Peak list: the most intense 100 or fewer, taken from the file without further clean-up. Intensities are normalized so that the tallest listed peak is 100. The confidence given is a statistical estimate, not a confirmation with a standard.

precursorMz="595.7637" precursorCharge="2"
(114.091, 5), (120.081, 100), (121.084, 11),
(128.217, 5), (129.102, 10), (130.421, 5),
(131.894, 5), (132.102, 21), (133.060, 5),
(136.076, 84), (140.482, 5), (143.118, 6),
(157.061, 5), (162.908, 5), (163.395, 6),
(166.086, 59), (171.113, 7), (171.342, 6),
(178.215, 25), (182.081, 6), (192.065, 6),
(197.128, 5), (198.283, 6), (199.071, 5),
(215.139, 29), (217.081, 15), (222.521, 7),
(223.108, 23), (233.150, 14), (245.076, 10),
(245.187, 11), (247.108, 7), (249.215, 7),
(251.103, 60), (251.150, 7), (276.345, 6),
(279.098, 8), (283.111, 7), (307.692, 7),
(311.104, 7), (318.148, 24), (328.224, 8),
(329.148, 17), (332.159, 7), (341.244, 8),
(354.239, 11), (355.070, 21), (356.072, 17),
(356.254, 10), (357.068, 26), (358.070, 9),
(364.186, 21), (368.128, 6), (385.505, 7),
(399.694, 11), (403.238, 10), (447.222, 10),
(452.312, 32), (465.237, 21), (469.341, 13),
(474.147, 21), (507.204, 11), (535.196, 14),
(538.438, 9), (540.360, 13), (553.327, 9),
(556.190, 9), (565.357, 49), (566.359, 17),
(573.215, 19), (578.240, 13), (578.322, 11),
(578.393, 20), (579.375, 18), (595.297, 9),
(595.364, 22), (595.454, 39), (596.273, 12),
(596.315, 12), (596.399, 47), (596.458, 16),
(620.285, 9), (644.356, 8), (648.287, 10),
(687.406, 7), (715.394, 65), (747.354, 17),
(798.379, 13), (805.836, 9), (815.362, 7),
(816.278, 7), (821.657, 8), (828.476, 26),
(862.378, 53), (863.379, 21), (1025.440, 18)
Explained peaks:
120.081,imm. F
121.084,imm. F M+1
136.076,imm. Y
166.086,y1
247.108,b2-CH4SO
283.111,a2
311.104,b2
329.148,y2
507.204,a4
535.196,b4
620.285,a5
648.287,b5
747.354,b6
798.379,b7-CH4SO
862.378,b7
863.379,b7 M+1
1025.440,b8
Suggested sequence: M(ox)YSHLVDYF (99%)
Calculated mass: 1189.5114 Da
Intensity explained: 29%

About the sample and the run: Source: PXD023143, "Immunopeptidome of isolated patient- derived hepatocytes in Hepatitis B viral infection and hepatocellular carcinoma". The biological material was derived from Homo sapiens. Sample conditions: extract: HLA-I bound peptides (immunoprecipitation). No digest: the peptides were measured without adding a protease. Note that the data were acquired on Orbitrap Fusion Lumos with HCD fragmentation.